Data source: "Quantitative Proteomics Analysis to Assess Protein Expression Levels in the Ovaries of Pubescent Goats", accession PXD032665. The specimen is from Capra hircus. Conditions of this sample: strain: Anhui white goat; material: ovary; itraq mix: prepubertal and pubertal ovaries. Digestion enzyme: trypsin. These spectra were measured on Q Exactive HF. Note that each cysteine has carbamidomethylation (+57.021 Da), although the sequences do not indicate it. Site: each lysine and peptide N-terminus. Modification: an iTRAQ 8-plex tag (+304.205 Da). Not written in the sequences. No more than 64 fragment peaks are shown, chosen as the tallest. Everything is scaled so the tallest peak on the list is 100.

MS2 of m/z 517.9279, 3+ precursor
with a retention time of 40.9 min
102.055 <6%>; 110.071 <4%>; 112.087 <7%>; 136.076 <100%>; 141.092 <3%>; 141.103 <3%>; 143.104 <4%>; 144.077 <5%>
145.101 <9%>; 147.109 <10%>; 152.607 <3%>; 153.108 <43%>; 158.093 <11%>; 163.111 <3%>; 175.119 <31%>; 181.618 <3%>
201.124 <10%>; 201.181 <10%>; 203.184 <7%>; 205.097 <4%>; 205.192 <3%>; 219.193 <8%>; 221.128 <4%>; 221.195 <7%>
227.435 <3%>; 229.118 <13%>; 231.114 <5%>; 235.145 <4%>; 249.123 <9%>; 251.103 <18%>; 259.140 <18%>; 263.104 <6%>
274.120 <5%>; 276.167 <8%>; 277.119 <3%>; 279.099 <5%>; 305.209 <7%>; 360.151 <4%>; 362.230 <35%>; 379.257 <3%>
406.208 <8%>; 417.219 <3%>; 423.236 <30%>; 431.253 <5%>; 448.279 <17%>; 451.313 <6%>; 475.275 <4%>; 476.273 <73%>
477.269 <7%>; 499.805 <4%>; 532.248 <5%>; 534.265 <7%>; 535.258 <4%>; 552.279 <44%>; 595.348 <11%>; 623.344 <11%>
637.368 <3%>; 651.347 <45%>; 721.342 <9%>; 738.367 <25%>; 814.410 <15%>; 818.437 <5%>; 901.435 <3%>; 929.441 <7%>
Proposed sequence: GNFN(deam)YVEFTR
Est. probability: 0.99
Next best: none
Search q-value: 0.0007 | Observed mass: 1550.762 Da | Stretches of unproven order: G1-N2
Marked peaks: 102.06 -> E immonium, 112.09 -> R-17 immonium, 136.08 -> Y immonium, 158.09 -> y1-17, 175.12 -> y1, 201.12 -> internal VE-28, 221.13 -> internal FT-28, 229.12 -> internal VE, 231.11 -> internal FT-18, 249.12 -> internal FT, 251.10 -> internal N(deam)Y-28, 259.14 -> y2-17, 263.10 -> internal FN(deam), 276.17 -> y2, 277.12 -> internal EF, 279.10 -> internal N(deam)Y, 406.21 -> y3-17, 423.24 -> y3, 448.28 -> a2, 476.27 -> b2, 534.27 -> y4-18, 552.28 -> y4, 595.35 -> a3, 623.34 -> b3, 651.35 -> y5, 721.34 -> b4-17, 738.37 -> b4, 814.41 -> y6, 901.44 -> b5, 929.44 -> y7